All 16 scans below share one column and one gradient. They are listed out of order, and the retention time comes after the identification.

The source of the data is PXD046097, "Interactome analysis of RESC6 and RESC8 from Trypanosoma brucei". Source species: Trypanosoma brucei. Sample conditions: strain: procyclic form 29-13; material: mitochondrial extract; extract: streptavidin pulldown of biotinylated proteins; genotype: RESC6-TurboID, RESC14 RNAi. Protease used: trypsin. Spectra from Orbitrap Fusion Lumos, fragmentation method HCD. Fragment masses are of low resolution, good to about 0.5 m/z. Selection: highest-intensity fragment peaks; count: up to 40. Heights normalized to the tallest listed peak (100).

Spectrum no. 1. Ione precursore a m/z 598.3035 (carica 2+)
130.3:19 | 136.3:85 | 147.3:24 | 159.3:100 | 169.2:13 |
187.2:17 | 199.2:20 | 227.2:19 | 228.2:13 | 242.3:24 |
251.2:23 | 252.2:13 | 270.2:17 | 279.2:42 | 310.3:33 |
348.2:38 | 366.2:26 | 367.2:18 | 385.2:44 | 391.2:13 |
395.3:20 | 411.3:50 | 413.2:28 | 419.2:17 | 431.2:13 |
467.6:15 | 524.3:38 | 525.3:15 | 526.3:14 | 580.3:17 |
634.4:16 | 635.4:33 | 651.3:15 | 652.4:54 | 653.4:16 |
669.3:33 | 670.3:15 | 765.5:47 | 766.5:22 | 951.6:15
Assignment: EDWLQITYK
P(correct): 99%
Peaks accounted for: 136.3 immonium Y, 147.3 y1, 159.3 immonium W, 227.2 b2-H2O, 310.3 y2, 411.3 y3, 413.2 b3-H2O, 431.2 b3, 524.3 y4, 525.3 y4 isotope, 634.4 y5-H2O, 635.4 y5-NH3, 652.4 y5, 653.4 y5 isotope, 765.5 y6, 766.5 y6 isotope, 951.6 y7
RT (min): 54.5

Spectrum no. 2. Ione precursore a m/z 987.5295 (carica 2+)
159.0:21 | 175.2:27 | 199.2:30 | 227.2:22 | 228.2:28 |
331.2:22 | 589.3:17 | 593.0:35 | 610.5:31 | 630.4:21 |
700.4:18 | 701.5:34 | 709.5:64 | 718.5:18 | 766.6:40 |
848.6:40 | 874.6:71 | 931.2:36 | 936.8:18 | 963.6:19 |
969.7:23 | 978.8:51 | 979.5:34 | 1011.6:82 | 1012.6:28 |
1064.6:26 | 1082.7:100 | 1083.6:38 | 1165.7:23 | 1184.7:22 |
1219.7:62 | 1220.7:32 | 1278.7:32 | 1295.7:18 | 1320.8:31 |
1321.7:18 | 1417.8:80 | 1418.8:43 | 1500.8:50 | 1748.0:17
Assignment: IITDNPTHAYFASLAAIR
P(correct): 99%
Peaks accounted for: 175.2 y1, 199.2 a2, 227.2 b2, 610.5 y11(2+), 630.4 y6, 700.4 y13-H2O(2+), 701.5 y7, 709.5 y13(2+), 766.6 y14(2+), 848.6 y8, 874.6 y16(2+) or b8-H2O, 931.2 y17(2+), 963.6 b9, 978.8 prec-H2O(2+), 979.5 prec-NH3(2+), 1011.6 y9, 1012.6 y9 isotope, 1082.7 y10, 1083.6 y10 isotope, 1219.7 y11, 1220.7 y11 isotope, 1320.8 y12, 1321.7 y12 isotope, 1417.8 y13, 1418.8 y13 isotope, 1748.0 y16
RT (min): 56.4

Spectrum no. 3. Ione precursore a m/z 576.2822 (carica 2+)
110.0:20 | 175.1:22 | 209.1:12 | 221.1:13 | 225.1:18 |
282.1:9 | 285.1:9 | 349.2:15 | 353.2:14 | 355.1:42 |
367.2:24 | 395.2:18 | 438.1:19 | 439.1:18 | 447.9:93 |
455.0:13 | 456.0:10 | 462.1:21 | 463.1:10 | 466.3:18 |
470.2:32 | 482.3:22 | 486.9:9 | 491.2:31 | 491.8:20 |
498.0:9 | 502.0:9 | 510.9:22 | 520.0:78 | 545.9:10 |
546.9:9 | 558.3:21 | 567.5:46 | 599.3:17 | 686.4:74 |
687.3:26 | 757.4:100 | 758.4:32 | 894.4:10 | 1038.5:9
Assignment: IGSHASEGTHR
P(correct): 99%
Peaks accounted for: 110.0 immonium H, 175.1 y1, 367.2 a4, 395.2 b4, 447.9 y8(2+), 466.3 b5, 470.2 y4, 491.2 y9(2+), 510.9 y10-H2O(2+), 520.0 y10(2+), 567.5 prec-H2O(2+), 599.3 y5, 686.4 y6, 687.3 y6 isotope, 757.4 y7, 758.4 y7 isotope, 894.4 y8, 1038.5 y10
RT (min): 16.4

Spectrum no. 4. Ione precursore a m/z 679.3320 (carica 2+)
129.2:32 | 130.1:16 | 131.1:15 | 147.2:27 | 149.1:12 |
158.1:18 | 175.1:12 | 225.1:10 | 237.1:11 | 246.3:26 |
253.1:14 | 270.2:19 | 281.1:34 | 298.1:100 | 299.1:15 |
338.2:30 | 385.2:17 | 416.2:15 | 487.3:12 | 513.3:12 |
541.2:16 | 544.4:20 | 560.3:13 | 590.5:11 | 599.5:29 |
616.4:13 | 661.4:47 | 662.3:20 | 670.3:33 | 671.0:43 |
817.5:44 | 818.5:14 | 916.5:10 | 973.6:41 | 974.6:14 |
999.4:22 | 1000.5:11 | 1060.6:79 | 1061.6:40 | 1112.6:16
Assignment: C[+57.0215]HSGVGSEGAGLVK
P(correct): 99%
Peaks accounted for: 129.2 y1-H2O, 147.2 y1, 246.3 y2, 270.2 a2, 298.1 b2, 385.2 b3, 416.2 y4, 487.3 y5 or y11(2+), 513.3 a5, 541.2 b5, 544.4 y6, 590.5 y13-H2O(2+), 599.5 y13(2+), 670.3 prec-H2O(2+), 817.5 y9, 818.5 y9 isotope, 916.5 y10, 973.6 y11, 974.6 y11 isotope, 999.4 b11, 1000.5 b11 isotope, 1060.6 y12, 1061.6 y12 isotope, 1112.6 b12
RT (min): 26.5

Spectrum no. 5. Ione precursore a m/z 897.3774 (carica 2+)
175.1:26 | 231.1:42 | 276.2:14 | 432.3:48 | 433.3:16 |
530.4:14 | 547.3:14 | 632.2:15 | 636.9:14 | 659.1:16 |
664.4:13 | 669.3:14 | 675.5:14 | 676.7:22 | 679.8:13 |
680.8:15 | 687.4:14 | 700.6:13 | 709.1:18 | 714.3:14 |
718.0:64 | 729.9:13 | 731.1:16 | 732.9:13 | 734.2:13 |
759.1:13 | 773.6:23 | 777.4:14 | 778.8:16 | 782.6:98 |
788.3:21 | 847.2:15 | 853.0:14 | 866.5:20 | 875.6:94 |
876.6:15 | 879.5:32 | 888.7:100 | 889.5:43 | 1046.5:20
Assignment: TEEQNEEEEEDRTR
P(correct): 99%
Peaks accounted for: 175.1 y1, 231.1 b2, 276.2 y2, 432.3 y3, 433.3 y3 isotope, 530.4 y4-NH3, 547.3 y4, 714.3 b6-NH3, 718.0 y11(2+), 782.6 y12(2+), 788.3 y6-NH3, 888.7 prec-H2O(2+)
RT (min): 18.4

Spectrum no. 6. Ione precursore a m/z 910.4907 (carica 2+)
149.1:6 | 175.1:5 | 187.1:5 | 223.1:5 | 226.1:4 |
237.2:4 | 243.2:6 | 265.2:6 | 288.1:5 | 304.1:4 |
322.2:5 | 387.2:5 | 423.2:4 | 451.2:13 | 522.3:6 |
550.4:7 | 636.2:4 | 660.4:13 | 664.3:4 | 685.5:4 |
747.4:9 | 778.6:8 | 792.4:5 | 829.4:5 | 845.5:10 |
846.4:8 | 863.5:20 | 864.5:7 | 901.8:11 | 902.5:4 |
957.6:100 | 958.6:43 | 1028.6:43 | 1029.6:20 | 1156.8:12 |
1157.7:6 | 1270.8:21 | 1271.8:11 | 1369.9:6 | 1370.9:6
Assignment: YTGEVNKAPLSPLQFR
P(correct): 99%
Peaks accounted for: 175.1 y1, 237.2 a2, 265.2 b2, 304.1 b3-H2O, 423.2 a4, 451.2 b4, 522.3 a5, 550.4 b5, 660.4 y5, 664.3 b6, 685.5 y12(2+), 747.4 y6, 778.6 y14(2+), 792.4 b7, 845.5 b8-H2O, 863.5 b8, 864.5 b8 isotope, 901.8 prec-H2O(2+), 957.6 y8, 958.6 y8 isotope, 1028.6 y9, 1029.6 y9 isotope, 1156.8 y10, 1157.7 y10 isotope, 1270.8 y11, 1271.8 y11 isotope, 1369.9 y12
RT (min): 48.5

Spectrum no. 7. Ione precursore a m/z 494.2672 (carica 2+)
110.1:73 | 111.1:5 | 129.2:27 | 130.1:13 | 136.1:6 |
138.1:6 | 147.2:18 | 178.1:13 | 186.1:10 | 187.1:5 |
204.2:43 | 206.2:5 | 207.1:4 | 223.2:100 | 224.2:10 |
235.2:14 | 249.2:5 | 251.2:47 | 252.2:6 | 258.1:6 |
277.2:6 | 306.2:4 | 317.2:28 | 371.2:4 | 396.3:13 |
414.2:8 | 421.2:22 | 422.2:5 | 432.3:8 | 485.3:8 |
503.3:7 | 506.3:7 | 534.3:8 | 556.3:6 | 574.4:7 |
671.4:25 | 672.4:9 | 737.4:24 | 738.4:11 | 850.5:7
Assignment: HIYAADIGK
P(correct): 99%
Peaks accounted for: 129.2 y1-H2O, 136.1 immonium Y, 147.2 y1, 186.1 y2-H2O, 204.2 y2, 223.2 a2, 251.2 b2, 317.2 y3, 396.3 b3-H2O, 414.2 b3, 421.2 b8(2+), 432.3 y4, 503.3 y5, 574.4 y6, 671.4 b6, 672.4 b6 isotope, 737.4 y7, 738.4 y7 isotope, 850.5 y8
RT (min): 27.9

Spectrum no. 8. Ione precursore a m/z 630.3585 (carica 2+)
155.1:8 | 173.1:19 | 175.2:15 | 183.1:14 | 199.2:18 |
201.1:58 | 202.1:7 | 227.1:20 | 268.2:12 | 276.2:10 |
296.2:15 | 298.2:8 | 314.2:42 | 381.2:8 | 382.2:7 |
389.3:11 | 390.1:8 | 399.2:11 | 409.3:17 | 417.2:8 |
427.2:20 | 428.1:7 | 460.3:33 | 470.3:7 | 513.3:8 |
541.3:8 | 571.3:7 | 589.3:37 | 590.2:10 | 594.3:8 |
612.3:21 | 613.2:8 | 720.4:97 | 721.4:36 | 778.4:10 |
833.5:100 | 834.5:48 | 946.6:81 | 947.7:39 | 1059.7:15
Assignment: EAILLMEALTR
P(correct): 99%
Peaks accounted for: 173.1 a2, 175.2 y1, 183.1 b2-H2O, 201.1 b2, 276.2 y2, 296.2 b3-H2O, 314.2 b3, 389.3 y3, 409.3 b4-H2O, 417.2 y7(2+), 427.2 b4, 428.1 b4 isotope, 460.3 y4, 571.3 y5-H2O, 589.3 y5, 590.2 y5 isotope, 720.4 y6, 721.4 y6 isotope, 833.5 y7, 834.5 y7 isotope, 946.6 y8, 947.7 y8 isotope, 1059.7 y9
RT (min): 67.7

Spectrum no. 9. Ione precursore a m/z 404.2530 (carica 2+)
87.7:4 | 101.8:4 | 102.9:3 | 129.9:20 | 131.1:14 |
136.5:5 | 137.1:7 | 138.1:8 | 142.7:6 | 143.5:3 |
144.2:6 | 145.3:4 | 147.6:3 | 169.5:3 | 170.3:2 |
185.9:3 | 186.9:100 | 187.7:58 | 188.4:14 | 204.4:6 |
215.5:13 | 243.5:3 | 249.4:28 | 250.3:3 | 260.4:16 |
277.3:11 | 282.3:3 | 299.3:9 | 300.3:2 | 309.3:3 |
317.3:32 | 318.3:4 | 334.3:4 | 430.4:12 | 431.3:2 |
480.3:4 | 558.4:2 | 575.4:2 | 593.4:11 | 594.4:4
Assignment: TIYLGKL
P(correct): 98%
Peaks accounted for: 215.5 b2, 260.4 y2, 299.3 y3-H2O, 317.3 y3, 430.4 y4, 431.3 y4 isotope, 593.4 y5, 594.4 y5 isotope
RT (min): 48.9

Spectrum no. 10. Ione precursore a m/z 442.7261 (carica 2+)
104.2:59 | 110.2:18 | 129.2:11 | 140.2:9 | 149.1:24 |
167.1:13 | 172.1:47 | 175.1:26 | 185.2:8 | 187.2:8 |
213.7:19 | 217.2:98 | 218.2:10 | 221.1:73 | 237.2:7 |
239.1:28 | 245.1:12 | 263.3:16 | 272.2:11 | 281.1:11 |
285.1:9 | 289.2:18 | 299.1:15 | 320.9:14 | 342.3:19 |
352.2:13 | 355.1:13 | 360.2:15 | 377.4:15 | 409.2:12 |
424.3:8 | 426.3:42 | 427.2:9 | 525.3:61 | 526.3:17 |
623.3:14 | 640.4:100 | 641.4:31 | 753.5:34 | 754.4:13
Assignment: MLDVHNR
P(correct): 99%
Peaks accounted for: 110.2 immonium H, 175.1 y1, 217.2 a2, 245.1 b2, 263.3 y4(2+), 272.2 y2-NH3, 289.2 y2, 320.9 y5(2+), 360.2 b3, 377.4 y6(2+), 409.2 y3-NH3, 426.3 y3, 427.2 y3 isotope, 525.3 y4, 526.3 y4 isotope, 623.3 y5-NH3, 640.4 y5, 641.4 y5 isotope, 753.5 y6, 754.4 y6 isotope
RT (min): 23.4

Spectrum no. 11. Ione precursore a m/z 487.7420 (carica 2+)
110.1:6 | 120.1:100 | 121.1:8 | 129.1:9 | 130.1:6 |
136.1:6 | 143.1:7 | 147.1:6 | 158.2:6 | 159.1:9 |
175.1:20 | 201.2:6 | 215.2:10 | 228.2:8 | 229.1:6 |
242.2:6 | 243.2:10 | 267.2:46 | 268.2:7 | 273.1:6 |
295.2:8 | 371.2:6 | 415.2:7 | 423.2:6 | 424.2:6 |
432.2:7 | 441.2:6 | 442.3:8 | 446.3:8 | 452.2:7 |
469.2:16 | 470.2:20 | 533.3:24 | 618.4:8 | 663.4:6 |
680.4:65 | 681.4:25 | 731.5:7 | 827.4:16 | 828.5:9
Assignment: FFFTQER
P(correct): 98%
Peaks accounted for: 158.2 y1-NH3, 175.1 y1, 267.2 a2, 295.2 b2, 415.2 y3-NH3, 424.2 b3-H2O, 432.2 y3, 442.3 b3, 533.3 y4, 663.4 y5-NH3, 680.4 y5, 681.4 y5 isotope, 827.4 y6, 828.5 y6 isotope
RT (min): 47.6

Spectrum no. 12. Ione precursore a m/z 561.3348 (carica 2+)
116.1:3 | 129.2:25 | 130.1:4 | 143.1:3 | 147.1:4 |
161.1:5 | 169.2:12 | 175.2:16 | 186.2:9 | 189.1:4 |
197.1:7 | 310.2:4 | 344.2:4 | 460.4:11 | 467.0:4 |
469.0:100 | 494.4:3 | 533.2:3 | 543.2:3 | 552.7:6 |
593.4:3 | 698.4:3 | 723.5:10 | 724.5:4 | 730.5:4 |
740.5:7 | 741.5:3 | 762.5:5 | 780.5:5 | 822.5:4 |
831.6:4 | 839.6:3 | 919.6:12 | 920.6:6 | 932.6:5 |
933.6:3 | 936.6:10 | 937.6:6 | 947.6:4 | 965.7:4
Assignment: GKPVFVYRR
P(correct): 99%
Peaks accounted for: 169.2 b2-NH3, 175.2 y1, 186.2 b2, 469.0 y7(2+), 494.4 y3, 593.4 y4, 723.5 y5-NH3, 724.5 y5-NH3 isotope, 740.5 y5, 741.5 y5 isotope, 822.5 y6-NH3, 839.6 y6, 919.6 y7-NH3 or a8, 936.6 y7, 937.6 y7 isotope, 947.6 b8
RT (min): 26.8

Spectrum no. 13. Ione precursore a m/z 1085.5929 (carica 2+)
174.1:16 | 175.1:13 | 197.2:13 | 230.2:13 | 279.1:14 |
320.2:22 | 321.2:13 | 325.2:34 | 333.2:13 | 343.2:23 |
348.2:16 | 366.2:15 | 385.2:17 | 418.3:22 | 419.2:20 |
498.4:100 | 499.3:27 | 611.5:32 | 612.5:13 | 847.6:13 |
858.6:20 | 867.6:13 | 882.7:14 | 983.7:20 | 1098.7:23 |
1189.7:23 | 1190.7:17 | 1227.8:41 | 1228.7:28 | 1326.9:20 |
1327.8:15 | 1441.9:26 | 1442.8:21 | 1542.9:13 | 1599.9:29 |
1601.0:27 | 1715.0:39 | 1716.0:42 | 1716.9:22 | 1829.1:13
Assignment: ITQIDGTDVEDTSAIIPLIR
P(correct): 90%
Peaks accounted for: 197.2 b2-H2O, 325.2 b3-H2O, 343.2 b3, 498.4 y4, 499.3 y4 isotope, 611.5 y5, 612.5 y5 isotope, 882.7 y8, 983.7 y9, 1098.7 y10, 1227.8 y11, 1228.7 y11 isotope, 1326.9 y12, 1327.8 y12 isotope, 1441.9 y13, 1442.8 y13 isotope, 1542.9 y14, 1599.9 y15, 1601.0 y15 isotope, 1715.0 y16, 1716.0 y16 isotope
RT (min): 67.2

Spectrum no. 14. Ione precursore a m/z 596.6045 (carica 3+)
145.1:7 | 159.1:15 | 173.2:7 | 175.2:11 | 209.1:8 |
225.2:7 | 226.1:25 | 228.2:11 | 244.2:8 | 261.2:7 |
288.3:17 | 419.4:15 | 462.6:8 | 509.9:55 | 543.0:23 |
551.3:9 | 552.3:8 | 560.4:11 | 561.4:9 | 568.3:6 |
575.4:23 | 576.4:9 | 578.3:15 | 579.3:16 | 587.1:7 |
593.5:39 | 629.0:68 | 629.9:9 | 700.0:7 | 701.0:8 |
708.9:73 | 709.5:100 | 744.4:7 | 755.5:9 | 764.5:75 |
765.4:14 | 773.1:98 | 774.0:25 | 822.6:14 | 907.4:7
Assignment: GSVQC[+57.0215]ATC[+57.0215]YADRPFR
P(correct): 99%
Peaks accounted for: 145.1 b2, 175.2 y1, 226.1 b3-H2O, 244.2 b3, 288.3 y4(2+), 419.4 y3, 543.0 y8(2+), 575.4 y4, 576.4 y4 isotope, 593.5 y9(2+), 629.0 y10(2+), 700.0 y11-H2O(2+), 708.9 y11(2+), 744.4 y6-NH3, 773.1 y12(2+), 822.6 y13(2+), 907.4 y7-NH3
RT (min): 35.1

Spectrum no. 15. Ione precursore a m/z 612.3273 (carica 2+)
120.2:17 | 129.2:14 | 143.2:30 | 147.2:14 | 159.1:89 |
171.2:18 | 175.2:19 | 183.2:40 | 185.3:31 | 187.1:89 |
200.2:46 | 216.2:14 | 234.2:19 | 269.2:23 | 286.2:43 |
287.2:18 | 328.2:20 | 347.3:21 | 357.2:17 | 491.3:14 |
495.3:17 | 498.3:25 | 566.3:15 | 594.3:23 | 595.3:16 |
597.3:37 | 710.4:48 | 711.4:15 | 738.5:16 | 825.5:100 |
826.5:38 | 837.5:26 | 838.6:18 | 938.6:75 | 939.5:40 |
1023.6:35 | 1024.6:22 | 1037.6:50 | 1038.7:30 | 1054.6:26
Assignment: SVVIDLVC[+57.0215]YR
P(correct): 99%
Peaks accounted for: 159.1 a2, 175.2 y1, 187.1 b2, 269.2 b3-NH3, 286.2 b3, 498.3 y3, 597.3 y4, 710.4 y5, 711.4 y5 isotope, 825.5 y6, 826.5 y6 isotope, 938.6 y7, 939.5 y7 isotope, 1037.6 y8, 1038.7 y8 isotope
RT (min): 54.0

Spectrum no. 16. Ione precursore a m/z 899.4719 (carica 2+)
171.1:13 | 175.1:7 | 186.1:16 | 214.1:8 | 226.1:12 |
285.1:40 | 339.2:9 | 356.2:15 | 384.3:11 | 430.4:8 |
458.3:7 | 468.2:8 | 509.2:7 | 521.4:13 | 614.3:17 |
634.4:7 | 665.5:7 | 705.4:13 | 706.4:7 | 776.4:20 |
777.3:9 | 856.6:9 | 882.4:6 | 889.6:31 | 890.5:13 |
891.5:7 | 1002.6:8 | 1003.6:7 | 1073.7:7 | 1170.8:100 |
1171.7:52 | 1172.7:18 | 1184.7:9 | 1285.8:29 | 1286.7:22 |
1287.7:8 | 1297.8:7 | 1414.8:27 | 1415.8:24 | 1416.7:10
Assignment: GLNVEDPAILAALC[+57.0215]WR
P(correct): 99%
Peaks accounted for: 171.1 b2, 175.1 y1, 285.1 b3, 356.2 a4, 384.3 b4, 521.4 y3, 634.4 y4, 705.4 y5, 706.4 y5 isotope, 776.4 y6, 777.3 y6 isotope, 889.6 y7, 1002.6 y8, 1003.6 y8 isotope, 1073.7 y9, 1170.8 y10, 1171.7 y10 isotope, 1285.8 y11, 1286.7 y11 isotope, 1414.8 y12, 1415.8 y12 isotope
RT (min): 76.2